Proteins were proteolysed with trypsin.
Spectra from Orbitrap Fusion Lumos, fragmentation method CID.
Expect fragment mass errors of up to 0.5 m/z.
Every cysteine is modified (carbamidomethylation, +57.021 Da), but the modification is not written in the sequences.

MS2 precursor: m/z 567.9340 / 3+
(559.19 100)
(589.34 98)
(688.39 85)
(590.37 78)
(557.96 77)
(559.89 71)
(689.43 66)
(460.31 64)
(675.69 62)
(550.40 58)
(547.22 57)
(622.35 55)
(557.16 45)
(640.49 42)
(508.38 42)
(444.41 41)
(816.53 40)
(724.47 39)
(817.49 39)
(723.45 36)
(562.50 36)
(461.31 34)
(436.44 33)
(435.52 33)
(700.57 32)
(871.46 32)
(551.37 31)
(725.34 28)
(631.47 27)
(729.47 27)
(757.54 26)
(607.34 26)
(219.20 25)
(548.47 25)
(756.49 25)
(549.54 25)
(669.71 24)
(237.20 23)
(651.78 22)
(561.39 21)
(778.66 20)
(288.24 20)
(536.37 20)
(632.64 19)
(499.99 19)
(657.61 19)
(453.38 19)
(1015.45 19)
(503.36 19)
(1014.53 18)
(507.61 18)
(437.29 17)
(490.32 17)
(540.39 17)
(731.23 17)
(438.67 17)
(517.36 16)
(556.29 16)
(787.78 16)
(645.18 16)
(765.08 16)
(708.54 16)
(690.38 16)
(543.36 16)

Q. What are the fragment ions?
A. y2 = 288.24 | y4 = 460.31 | y8^2 = 490.32 | y9^2 = 547.22 | b9-H2O^2 = 548.47 | b9^2 = 557.16 | y5 = 589.34 | y6 = 688.39 | b6 = 723.45 | y7 = 816.53 | b8 = 1014.53

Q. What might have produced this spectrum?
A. DHIENNYQVEGDLR - confident

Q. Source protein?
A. Small ribosomal subunit protein uS13 (rpsM, U1GDG8), residues 58 to 71.

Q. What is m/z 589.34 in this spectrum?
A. For m/z 589.34, the assignment is y5: the last 5 residues (EGDLR), charge 1+.

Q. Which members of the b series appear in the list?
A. b6, b8 and b9.

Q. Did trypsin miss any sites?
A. Zero.